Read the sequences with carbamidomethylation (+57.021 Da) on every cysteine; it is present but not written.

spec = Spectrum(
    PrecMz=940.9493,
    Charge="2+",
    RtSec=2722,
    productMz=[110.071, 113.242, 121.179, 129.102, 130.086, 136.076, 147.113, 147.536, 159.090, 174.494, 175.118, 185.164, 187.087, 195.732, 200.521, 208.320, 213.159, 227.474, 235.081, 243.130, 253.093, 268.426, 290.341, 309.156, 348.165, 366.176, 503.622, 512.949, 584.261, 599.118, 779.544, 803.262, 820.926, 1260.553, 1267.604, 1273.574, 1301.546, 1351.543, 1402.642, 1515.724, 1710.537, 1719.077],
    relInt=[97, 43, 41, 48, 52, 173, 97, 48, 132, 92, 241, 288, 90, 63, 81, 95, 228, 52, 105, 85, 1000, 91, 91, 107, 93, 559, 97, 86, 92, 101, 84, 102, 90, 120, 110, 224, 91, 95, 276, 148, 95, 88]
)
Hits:
- DHLLEGTFNQVMAYSR | 90%
PTMs: none; Precursor mass error: -2.5 ppm; Measured neutral mass: 1879.884 Da; Residues whose order the peaks leave open: D1-H2, E5-S15
Peak labels: 253.093 is b2; 366.176 is b3; 1402.642 is y12; 175.118 is y1; 136.076 is Y immonium; 1515.724 is y13; 235.081 is b2-H2O; 110.071 is H immonium; 348.165 is b3-H2O

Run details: Sample details: run type: standard. The technique used to fragment the peptides was HCD. These are synthetic peptides, not a digest.